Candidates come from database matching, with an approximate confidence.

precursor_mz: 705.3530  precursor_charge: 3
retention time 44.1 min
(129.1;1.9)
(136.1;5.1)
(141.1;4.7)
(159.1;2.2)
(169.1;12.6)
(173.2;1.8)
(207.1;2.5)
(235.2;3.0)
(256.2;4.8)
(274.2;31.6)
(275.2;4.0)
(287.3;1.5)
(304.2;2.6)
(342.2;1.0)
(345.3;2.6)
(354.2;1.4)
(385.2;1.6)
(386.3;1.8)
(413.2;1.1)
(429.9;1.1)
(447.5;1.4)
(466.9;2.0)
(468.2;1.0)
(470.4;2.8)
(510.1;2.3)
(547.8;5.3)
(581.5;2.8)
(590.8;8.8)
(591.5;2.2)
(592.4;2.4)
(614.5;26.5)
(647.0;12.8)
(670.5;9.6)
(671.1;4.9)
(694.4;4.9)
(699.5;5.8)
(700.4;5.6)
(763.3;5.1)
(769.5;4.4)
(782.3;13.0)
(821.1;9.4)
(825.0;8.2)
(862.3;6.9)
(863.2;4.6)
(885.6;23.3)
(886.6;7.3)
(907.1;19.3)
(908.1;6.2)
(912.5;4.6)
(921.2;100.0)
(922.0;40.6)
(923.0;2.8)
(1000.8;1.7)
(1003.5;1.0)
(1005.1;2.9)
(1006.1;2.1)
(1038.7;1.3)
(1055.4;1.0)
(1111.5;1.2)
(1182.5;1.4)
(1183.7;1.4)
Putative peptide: FRPLAALYAGHRGDDEAPAS (probable, 90%)
Calculated monoisotopic mass: 2113.0341 Da | Mass error: +1.5 ppm | Cleavages seen: 9 of 19 | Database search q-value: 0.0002 | Taxon: Mus musculus | Precursor neutral mass: 2113.037 Da
Annotated peaks: immonium Y at 136.1 | y2-H2O at 159.1 | y3-H2O at 256.2 | y3 at 274.2 | b2 at 304.2 | y4 at 345.3 | b8++ at 466.9 | b17+++ at 614.5 | b18+++ at 647.0 | b19+++ at 670.5 | precursor-H2O+++ at 699.5 | b7 at 769.5 | b15++ at 821.1 | b16++ at 885.6 | b17++ at 921.2 | b19++ at 1005.1 | y11 at 1111.5

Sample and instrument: This one is from Mus musculus. Brain subcellular fractionation gave CHAPS-solubilised synaptic membranes; co-IP used anti-CTNND2 or IgG cross-linked to protein G magnetic beads; on-bead trypsin/LysC digestion; C18 StageTip desalting; LC-MS/MS on an Orbitrap Fusion. Experimental condition: strain: Swiss; material: brain synaptic membrane fraction; time: postnatal day 15. Protease for the digest: trypsin. Spectra were acquired by HCD fragmentation; the instrument was Orbitrap Fusion. Fragments were measured at unit resolution, so match them within 0.5 m/z.